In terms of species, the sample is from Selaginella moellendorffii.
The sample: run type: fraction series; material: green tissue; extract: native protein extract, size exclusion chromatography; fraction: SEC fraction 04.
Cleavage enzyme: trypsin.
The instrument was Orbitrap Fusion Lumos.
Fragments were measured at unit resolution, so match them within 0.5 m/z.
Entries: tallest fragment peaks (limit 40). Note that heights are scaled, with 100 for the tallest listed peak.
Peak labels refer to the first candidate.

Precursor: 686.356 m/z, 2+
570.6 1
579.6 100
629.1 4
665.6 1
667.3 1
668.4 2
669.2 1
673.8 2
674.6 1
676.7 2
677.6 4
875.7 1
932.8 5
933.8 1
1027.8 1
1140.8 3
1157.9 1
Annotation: 579.6 y12++, 629.1 y13++, 677.6 parent-H2O++, 932.8 y9+, 933.8 y9+ isotope
Possible identities:
#1 DVPGAGGVM[+15.9949]QVIGR (90%)
Modified residues: oxidation on M9
Formula: C57H98N18O19S
Calculated monoisotopic mass: 1370.6976 Da
Share of listed intensity explained: 86%
Bond coverage: 3 of 13
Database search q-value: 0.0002
Neutral mass: 1370.697 Da
Residues whose order the peaks leave open: P3-A5, G6-R14